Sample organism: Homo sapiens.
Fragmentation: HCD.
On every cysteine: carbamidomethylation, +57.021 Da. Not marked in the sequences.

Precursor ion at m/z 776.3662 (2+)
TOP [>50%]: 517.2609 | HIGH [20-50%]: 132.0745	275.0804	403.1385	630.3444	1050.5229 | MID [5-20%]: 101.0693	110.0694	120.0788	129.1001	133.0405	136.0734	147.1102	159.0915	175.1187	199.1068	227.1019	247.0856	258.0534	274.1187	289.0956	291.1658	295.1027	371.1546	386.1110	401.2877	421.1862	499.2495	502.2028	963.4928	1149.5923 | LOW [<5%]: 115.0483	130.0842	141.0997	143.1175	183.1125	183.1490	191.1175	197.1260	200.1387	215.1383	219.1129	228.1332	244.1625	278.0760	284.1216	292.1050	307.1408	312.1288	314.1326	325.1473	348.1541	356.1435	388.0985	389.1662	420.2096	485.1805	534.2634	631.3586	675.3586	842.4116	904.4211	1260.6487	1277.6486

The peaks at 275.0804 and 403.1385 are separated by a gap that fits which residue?
Measured gap 128.0581 versus residue mass 128.0586: a match to glutamine (Q).

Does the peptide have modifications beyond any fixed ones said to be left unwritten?
No reportable modification.

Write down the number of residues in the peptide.
Residue count: 13.

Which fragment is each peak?
m/z 101.0693: Imm-Q
m/z 120.0788: Imm-F
m/z 130.0842: y1-NH3
m/z 147.1102: y1
m/z 159.0915: Imm-W
m/z 199.1068: internal PE-CO
m/z 200.1387: internal QV-CO
m/z 227.1019: internal PE
m/z 228.1332: internal QV
m/z 247.0856: a2
m/z 258.0534: b2-NH3
m/z 274.1187: internal SW
m/z 275.0804: b2
m/z 284.1216: internal PEG
m/z 289.0956: internal CQ
m/z 291.1658: y3
m/z 371.1546: internal PEGS
m/z 386.1110: b3-NH3
m/z 403.1385: b3
m/z 420.2096: y4
m/z 421.1862: internal SWF
m/z 485.1805: b4-NH3
m/z 499.2495: y5-H2O
m/z 502.2028: b4
m/z 517.2609: y5
m/z 630.3444: y6
m/z 963.4928: y8
m/z 1050.5229: y9
m/z 1149.5923: y10
m/z 1277.6486: y11

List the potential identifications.
NCQVSWFLPEGSK
Probability: 99%
Alternative assignments: -

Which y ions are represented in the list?
y1, y3, y4, y5, y6, y8, y9, y10 and y11.

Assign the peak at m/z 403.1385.
The identity of the m/z 403.1385 peak is b3: the first 3 residues (NCQ), charge 1+.

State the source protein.
Nicotinate-nucleotide pyrophosphorylase [carboxylating] (QPRT, Q15274), residues 68 to 80.

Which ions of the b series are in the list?
b2, b3 and b4.